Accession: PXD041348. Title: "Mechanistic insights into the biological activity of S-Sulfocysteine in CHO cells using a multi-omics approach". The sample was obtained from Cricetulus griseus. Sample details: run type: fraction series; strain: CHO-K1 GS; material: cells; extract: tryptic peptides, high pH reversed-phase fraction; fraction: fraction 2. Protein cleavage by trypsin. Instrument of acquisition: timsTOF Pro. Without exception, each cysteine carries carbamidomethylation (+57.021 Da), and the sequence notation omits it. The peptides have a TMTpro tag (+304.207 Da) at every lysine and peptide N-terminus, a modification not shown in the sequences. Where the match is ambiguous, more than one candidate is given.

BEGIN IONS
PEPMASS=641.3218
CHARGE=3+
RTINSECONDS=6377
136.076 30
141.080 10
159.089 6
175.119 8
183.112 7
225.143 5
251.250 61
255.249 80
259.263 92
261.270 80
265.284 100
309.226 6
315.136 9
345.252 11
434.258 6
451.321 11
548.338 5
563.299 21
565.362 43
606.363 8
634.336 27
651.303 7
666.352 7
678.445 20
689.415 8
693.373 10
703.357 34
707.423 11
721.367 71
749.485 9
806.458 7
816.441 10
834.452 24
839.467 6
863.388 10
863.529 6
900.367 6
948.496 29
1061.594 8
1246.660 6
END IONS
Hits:
1. TLSTMIASDTSGDYR, probability 60%
2. another sequence or form, probability 40%
Fragment assignments: 136.08 is Y immonium; 175.12 is y1; 689.42 is b4-18; 707.42 is b4; 900.37 is y8